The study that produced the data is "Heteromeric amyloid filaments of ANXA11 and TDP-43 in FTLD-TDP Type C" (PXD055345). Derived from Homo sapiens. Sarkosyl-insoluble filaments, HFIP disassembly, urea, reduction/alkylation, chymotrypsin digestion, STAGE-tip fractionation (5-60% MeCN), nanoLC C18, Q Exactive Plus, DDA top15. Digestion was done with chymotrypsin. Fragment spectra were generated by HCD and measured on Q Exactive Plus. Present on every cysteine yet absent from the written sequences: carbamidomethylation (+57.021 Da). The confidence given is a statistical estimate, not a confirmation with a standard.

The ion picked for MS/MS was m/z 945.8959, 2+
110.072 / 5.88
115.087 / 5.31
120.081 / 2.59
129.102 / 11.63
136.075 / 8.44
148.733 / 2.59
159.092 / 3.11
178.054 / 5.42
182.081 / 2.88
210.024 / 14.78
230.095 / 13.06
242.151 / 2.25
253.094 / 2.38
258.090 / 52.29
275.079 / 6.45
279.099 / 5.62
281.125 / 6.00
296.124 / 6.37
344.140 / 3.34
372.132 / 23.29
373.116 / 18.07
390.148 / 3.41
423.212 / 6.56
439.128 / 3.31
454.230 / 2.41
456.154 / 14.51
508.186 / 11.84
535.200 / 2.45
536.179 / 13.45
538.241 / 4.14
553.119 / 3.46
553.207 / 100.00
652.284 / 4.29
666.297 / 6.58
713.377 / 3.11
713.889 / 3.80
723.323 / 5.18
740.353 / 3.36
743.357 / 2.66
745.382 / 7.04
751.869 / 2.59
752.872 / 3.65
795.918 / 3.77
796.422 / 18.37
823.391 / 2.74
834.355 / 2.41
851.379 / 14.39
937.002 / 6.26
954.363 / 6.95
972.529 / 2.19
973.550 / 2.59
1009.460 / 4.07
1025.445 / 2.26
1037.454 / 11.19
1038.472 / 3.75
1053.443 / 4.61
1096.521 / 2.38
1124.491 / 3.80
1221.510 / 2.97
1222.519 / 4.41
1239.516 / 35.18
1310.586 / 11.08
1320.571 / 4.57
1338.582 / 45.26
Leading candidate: VWHDQGQWSDVPCNY
Confidence: 0.99
Mods: only the fixed ones
Chemical formula: C84H111N23O26S
Theoretical neutral mass: 1889.7791 Da
Cleavages seen: 12 of 14
Source protein: Brevican core protein (BCAN, Q96GW7)
Cleavage: one end was not made by the enzyme
Residues the ladder does not order: V1-H3
Assigned peaks: H immonium 110.07, Y immonium 136.08, W immonium 159.09, y1 182.08, internal PC-CO 230.10, internal HD 253.09, internal PC 258.09, internal CN 275.08, y2-NH3 279.10, y2 296.12, internal PCN 372.13, b3 423.21, y3-NH3 439.13, y3 456.15, y4-H2O 535.20, y4-NH3 536.18, b4 538.24, y4 553.21, y5 652.28, b5 666.30, b6 723.32, b7-NH3 834.36, b7 851.38, a8 1009.46, b8 1037.45, b9 1124.49, b10-H2O 1221.51, b10-H2O M+1 1222.52, b10 1239.52, a11 1310.59, b11-H2O 1320.57, b11 1338.58